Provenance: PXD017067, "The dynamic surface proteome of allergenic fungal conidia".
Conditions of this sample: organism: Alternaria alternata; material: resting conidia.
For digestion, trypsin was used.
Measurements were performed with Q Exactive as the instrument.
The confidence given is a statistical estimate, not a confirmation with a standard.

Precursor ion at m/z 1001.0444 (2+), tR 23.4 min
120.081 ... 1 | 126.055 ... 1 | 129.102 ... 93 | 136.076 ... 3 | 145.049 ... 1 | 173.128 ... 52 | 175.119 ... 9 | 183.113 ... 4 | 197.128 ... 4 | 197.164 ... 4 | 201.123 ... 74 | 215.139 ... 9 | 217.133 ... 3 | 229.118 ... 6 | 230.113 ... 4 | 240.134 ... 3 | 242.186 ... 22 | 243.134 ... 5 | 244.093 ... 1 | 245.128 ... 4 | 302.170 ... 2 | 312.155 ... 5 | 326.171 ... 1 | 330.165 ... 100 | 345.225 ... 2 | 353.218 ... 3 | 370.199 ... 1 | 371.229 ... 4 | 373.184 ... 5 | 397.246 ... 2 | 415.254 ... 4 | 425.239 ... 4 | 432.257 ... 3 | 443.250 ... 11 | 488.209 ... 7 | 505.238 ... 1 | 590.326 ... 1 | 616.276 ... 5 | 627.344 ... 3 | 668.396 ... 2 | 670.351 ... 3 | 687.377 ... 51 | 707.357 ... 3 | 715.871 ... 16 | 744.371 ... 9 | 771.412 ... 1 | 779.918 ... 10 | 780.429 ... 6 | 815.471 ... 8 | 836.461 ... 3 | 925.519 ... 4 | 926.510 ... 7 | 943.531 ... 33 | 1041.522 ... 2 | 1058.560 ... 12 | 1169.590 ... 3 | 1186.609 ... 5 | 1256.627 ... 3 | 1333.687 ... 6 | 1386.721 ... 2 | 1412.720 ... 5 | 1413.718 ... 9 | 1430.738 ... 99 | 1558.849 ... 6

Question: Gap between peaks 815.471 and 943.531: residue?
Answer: With a residue mass of 128.059, glutamine (Q) matches the gap of 128.060.

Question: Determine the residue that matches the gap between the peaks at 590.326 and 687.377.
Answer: Subtraction gives 97.051, which matches the residue mass of proline (P) (97.053).

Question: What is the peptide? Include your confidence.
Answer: TVELKPFQDQKPGTSGLR
Confidence: confident

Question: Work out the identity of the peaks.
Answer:
m/z 120.081: F immonium
m/z 173.128: a2
m/z 175.119: y1
m/z 183.113: b2-H2O
m/z 201.123: b2
m/z 215.139: int(EL-CO)
m/z 217.133: int(PF-CO)
m/z 229.118: int(VE)
m/z 242.186: int(LK)
m/z 243.134: int(EL)
m/z 244.093: int(QD)
m/z 245.128: int(PF)
m/z 302.170: a3
m/z 312.155: b3-H2O
m/z 330.165: b3
m/z 345.225: y3
m/z 353.218: int(ELK-H2O)
m/z 371.229: int(ELK)
m/z 415.254: a4
m/z 425.239: b4-H2O
m/z 432.257: y4
m/z 443.250: b4
m/z 590.326: y6
m/z 616.276: int(PFQDQ)
m/z 668.396: b6
m/z 670.351: y7-NH3
m/z 687.377: y7
m/z 707.357: y13-NH3 2+
m/z 715.871: y13 2+
m/z 744.371: int(PFQDQK)
m/z 771.412: y14-NH3 2+
m/z 779.918: y14 2+
m/z 815.471: b7
m/z 836.461: y15 2+
m/z 925.519: b8-H2O
m/z 943.531: b8
m/z 1041.522: b9-NH3
m/z 1058.560: b9
m/z 1169.590: b10-NH3
m/z 1186.609: b10
m/z 1333.687: y12
m/z 1412.720: y13-H2O
m/z 1413.718: y13-NH3
m/z 1430.738: y13
m/z 1558.849: y14

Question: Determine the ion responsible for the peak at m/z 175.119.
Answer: m/z: 175.119 | Ion: y1 | Description: the last residue (R), charge 1+